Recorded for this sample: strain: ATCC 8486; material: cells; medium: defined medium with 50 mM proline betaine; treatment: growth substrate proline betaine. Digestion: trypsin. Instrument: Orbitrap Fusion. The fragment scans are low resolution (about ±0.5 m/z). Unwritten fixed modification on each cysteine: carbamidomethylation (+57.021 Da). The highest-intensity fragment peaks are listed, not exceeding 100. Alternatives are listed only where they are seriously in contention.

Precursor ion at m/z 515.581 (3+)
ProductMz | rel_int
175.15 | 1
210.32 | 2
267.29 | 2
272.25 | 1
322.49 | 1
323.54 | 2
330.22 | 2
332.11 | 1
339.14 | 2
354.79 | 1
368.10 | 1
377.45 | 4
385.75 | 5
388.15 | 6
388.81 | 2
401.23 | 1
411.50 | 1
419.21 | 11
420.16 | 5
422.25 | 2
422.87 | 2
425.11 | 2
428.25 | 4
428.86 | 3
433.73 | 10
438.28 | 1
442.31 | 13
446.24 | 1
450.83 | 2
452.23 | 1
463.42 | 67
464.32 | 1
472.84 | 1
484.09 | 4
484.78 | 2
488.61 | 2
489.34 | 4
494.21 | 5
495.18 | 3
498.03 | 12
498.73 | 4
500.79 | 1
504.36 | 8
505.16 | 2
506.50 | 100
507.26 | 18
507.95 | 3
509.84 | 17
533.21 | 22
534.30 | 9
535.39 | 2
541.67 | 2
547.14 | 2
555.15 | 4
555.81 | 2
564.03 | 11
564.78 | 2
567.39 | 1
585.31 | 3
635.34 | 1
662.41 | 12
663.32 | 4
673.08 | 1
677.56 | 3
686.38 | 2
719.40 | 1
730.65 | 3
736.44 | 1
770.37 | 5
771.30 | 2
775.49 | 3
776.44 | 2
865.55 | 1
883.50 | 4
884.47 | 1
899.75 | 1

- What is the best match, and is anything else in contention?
  1. FQHATGQLENPM[Oxidation]R, probability 0.99

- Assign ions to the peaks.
  385.75 b7^2, 388.15 y6^2, 419.21 y3, 442.31 b8^2, 484.09 b4, 498.03 b9-H2O^2, 506.50 b9^2, 509.84 precursor-H2O^3, 533.21 y4, 534.30 y4+i, 564.03 b10^2, 585.31 b5, 662.41 y5, 663.32 y5+i, 770.37 b7, 771.30 b7+i, 775.49 y6, 776.44 y6+i, 883.50 b8, 884.47 b8+i

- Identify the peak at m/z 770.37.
  m/z 770.37: b7, the first 7 residues (FQHATGQ), charge 1+.

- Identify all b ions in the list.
  b4, b5, b7, b8, b9 and b10.

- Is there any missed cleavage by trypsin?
  Zero missed sites.